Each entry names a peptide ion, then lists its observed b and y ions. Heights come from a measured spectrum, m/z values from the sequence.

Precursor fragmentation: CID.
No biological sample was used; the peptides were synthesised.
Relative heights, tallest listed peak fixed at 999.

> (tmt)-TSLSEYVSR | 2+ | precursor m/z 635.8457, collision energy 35
[262.151, 50] y2
[331.218, 190] b1
[361.219, 110] y3
[370.682, 20] y6++
[418.250, 110] b2
[427.224, 20] y7++
[524.283, 929] y4
[531.334, 839] b3
[618.366, 589] b4
[653.325, 70] y5
[740.357, 220] y6
[747.409, 999] b5
[853.441, 150] y7
[910.472, 559] b6
[940.473, 440] y8
[1009.540, 480] b7
[1096.572, 549] b8

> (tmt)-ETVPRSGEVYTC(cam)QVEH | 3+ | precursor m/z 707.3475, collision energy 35
[285.119, 20] y2
[359.213, 10] b1
[406.745, 20] b5++
[460.260, 10] b2
[543.293, 80] b8++
[559.329, 40] b3
[592.827, 60] b9++
[654.780, 10] y11++
[672.277, 20] y5
[674.359, 150] b10++
[724.883, 80] b11++
[773.325, 20] y6
[781.357, 20] y13++
[804.898, 100] b12++
[868.927, 559] b13++
[881.415, 20] y15++
[918.462, 440] b14++
[936.388, 20] y7
[982.983, 999] b15++
[1035.456, 10] y8

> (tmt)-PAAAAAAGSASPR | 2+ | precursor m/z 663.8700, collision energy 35
[272.172, 230] y2
[287.651, 38] y6++
[327.223, 38] b1
[359.204, 96] y3
[398.260, 577] b2
[430.241, 38] y4
[469.297, 826] b3
[500.762, 38] y12++
[517.273, 173] y5
[540.334, 672] b4
[574.294, 327] y6
[611.371, 807] b5
[645.331, 999] y7
[682.409, 461] b6
[716.369, 423] y8
[753.446, 365] b7
[787.406, 653] y9
[810.467, 173] b8
[858.443, 960] y10
[897.499, 230] b9
[929.480, 577] y11
[968.536, 115] b10
[1000.517, 288] y12
[1055.568, 596] b11
[1152.621, 135] b12

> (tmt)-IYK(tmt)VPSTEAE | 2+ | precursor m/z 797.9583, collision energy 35
[343.254, 110] b1
[449.188, 10] y4
[506.318, 60] b2
[530.352, 30] b5++
[536.220, 20] y5
[573.868, 140] b6++
[624.392, 220] b7++
[633.273, 270] y6
[688.913, 999] b8++
[724.432, 599] b9++
[732.341, 280] y7
[863.576, 250] b3
[962.644, 509] b4
[1089.599, 100] y8
[1146.729, 20] b6
[1247.776, 10] b7
[1252.662, 220] y9

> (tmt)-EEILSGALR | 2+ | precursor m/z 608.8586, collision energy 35
[175.119, 90] y1
[288.203, 30] y2
[359.240, 340] y3
[416.262, 100] y4
[488.255, 709] b2
[503.294, 220] y5
[601.339, 420] b3
[616.378, 250] y6
[714.424, 450] b4
[729.462, 629] y7
[801.456, 240] b5
[858.504, 829] y8
[929.514, 999] b7
[1042.598, 460] b8

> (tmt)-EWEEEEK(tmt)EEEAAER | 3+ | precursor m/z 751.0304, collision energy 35
[304.162, 10] y2
[359.213, 140] b1
[375.199, 20] y3
[446.236, 230] y4
[545.292, 80] b2
[575.278, 170] y5
[595.814, 200] y8++
[660.336, 180] y9++
[674.335, 180] b3
[704.321, 100] y6
[709.864, 160] b7++
[724.857, 310] y10++
[774.385, 240] b8++
[789.378, 250] y11++
[803.377, 160] b4
[833.364, 60] y7
[838.906, 460] b9++
[853.900, 90] y12++
[903.428, 659] b10++
[932.420, 120] b5
[938.946, 420] b11++
[946.939, 470] y13++
[974.465, 230] b12++
[1038.986, 999] b13++
[1061.463, 130] b6
[1190.621, 20] y8

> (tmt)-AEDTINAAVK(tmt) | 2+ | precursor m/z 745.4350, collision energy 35
[301.207, 80] b1
[376.276, 420] y1
[430.250, 160] b2
[473.300, 50] y7++
[475.344, 240] y2
[545.277, 999] b3
[546.381, 490] y3
[617.418, 170] y4
[646.325, 200] b4
[759.409, 170] b5
[844.545, 130] y6
[873.452, 190] b6
[944.489, 240] b7
[945.593, 829] y7
[1015.526, 290] b8
[1060.620, 150] y8
[1114.594, 270] b9
[1189.663, 100] y9

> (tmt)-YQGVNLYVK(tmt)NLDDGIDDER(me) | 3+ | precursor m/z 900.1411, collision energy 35
[318.177, 300] y2
[393.234, 60] b1
[433.204, 80] y3
[521.292, 80] b2
[578.314, 60] b3
[677.382, 70] b4
[718.337, 390] y6
[762.453, 140] b9++
[766.891, 30] y11++
[791.425, 100] b5
[816.426, 40] y12++
[819.474, 120] b10++
[833.364, 210] y7
[876.016, 120] b11++
[904.509, 30] b6
[948.391, 999] y8
[954.499, 20] y14++
[991.043, 999] b13++
[1011.521, 10] y15++
[1019.554, 40] b14++
[1061.475, 40] y9
[1067.572, 50] b7
[1076.096, 20] b15++
[1089.566, 80] y17++
[1133.610, 270] b16++
[1166.641, 40] b8
[1175.517, 30] y10
[1255.644, 100] b18++

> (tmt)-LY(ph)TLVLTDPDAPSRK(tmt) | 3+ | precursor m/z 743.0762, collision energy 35
[358.734, 20] y4++
[376.276, 50] y1
[394.253, 999] y5++
[500.293, 869] y7++
[557.806, 20] y8++
[586.284, 10] b2
[608.330, 20] y9++
[664.872, 50] y10++
[687.332, 10] b3
[714.406, 20] y11++
[716.462, 190] y4
[770.948, 10] y12++
[787.499, 20] y5
[800.416, 40] b4
[821.472, 10] y13++
[899.484, 90] b5
[942.987, 20] y14++
[999.578, 40] y7
[1012.568, 50] b6
[1228.643, 400] b8
[1440.723, 60] b10

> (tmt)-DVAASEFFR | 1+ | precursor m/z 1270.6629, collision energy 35
[444.266, 30] b2
[469.256, 50] y3
[515.303, 50] b3
[586.340, 60] b4
[673.372, 40] b5
[685.330, 20] y5
[756.367, 20] y6
[802.414, 120] b6
[827.405, 30] y7
[926.473, 999] y8
[949.483, 160] b7
[1096.551, 180] b8

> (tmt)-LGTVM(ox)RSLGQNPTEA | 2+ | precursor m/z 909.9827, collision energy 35
[343.254, 60] b1
[400.276, 40] b2
[417.198, 110] y4
[501.323, 80] b3
[531.241, 40] y5
[552.326, 10] b8++
[580.837, 20] b9++
[600.392, 90] b4
[610.290, 50] y11++
[644.866, 90] b10++
[659.299, 30] y6
[701.887, 400] b11++
[710.348, 10] y13++
[716.321, 70] y7
[738.859, 20] y14++
[747.427, 120] b5
[750.414, 160] b12++
[800.938, 300] b13++
[829.405, 150] y8
[865.459, 999] b14++
[916.437, 20] y9
[990.560, 20] b7
[1072.538, 60] y10
[1103.644, 90] b8
[1160.666, 60] b9
[1219.574, 40] y11
[1288.724, 70] b10
[1318.642, 20] y12
[1402.767, 130] b11
[1419.690, 20] y13
[1476.711, 90] y14
[1600.868, 50] b13

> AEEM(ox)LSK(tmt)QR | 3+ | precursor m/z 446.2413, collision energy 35
[175.119, 60] y1
[201.087, 120] b2
[303.178, 40] y2
[330.130, 60] b3
[374.237, 290] y4++
[430.779, 230] y5++
[477.165, 40] b4
[504.297, 190] y6++
[517.773, 30] b7++
[568.818, 999] y7++
[581.802, 120] b8++
[590.249, 60] b5
[633.340, 50] y8++

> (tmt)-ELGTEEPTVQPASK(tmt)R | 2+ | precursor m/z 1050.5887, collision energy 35
[359.213, 130] b1
[472.297, 120] b2
[529.318, 100] b3
[532.377, 20] y2
[606.867, 80] y9++
[619.409, 50] y3
[630.366, 120] b4
[671.388, 50] y10++
[690.446, 20] y4
[735.909, 10] y11++
[759.409, 400] b5
[786.433, 40] y12++
[787.499, 519] y5
[814.944, 60] y13++
[871.486, 350] y14++
[888.451, 769] b6
[915.557, 220] y6
[963.533, 170] b14++
[985.504, 30] b7
[1014.626, 130] y7
[1086.552, 70] b8
[1115.673, 40] y8
[1185.620, 170] b9
[1212.726, 999] y9
[1313.679, 340] b10
[1341.769, 330] y10
[1470.811, 110] y11
[1481.769, 30] b12
[1568.801, 30] b13
[1571.859, 70] y12
[1628.880, 190] y13
[1741.965, 150] y14
[1926.058, 100] b14

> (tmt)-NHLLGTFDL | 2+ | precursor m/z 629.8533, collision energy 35
[247.129, 10] y2
[344.213, 20] b1
[354.224, 40] b4++
[382.734, 70] b5++
[394.197, 110] y3
[433.258, 160] b6++
[481.272, 90] b2
[495.245, 10] y4
[506.793, 460] b7++
[552.266, 70] y5
[564.306, 999] b8++
[594.356, 200] b3
[665.350, 80] y6
[707.440, 310] b4
[764.462, 60] b5
[778.435, 30] y7
[865.509, 100] b6
[915.493, 10] y8
[1012.578, 30] b7